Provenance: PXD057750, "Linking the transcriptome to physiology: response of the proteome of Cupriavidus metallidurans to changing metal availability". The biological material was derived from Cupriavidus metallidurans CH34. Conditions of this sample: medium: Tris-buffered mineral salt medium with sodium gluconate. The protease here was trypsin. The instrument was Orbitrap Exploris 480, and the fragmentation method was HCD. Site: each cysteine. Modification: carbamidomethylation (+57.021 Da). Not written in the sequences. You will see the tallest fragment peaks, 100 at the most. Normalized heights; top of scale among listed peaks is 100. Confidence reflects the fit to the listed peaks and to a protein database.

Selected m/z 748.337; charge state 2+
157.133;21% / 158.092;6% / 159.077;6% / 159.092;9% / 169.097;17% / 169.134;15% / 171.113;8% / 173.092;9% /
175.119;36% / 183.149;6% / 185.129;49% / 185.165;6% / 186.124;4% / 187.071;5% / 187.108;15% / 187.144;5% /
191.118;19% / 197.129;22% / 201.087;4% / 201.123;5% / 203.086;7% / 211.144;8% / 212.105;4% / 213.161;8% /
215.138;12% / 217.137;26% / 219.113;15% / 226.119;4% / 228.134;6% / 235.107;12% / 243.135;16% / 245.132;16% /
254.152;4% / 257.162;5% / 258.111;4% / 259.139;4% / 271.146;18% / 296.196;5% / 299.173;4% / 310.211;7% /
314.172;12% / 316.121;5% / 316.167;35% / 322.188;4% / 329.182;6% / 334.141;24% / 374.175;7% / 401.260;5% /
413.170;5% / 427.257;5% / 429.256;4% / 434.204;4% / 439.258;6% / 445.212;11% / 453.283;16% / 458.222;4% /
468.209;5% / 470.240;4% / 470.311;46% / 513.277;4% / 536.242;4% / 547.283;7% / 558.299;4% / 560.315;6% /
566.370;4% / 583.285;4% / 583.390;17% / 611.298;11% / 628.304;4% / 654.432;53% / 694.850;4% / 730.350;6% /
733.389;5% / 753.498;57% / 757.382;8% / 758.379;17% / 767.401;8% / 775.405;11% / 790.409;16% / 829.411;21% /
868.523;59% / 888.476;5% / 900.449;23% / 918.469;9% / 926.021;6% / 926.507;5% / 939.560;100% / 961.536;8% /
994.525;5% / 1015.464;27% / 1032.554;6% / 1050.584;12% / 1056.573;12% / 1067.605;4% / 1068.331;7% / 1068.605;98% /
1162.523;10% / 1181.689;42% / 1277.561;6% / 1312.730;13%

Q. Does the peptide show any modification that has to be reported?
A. Reportable modification: yes; deamidation on N5.

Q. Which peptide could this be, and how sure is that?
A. FADFN[+0.9840]AAFGFMTR [99%]

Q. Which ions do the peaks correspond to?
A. 158.092 y1-NH3 | 175.119 y1 | 191.118 a2 | 219.113 b2 | 259.139 y2-NH3 | 334.141 b3 | 611.298 y5 | 829.411 y7 | 900.449 y8 | 1015.464 y9 | 1162.523 y10 | 1277.561 y11

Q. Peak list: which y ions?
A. y1, y5, y7, y8, y9, y10 and y11.

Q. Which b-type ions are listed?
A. b2 and b3.

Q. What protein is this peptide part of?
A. Putative pterin-4-alpha-carbinolamine dehydratase (phhB, Q1LHH0), residues 60 to 72.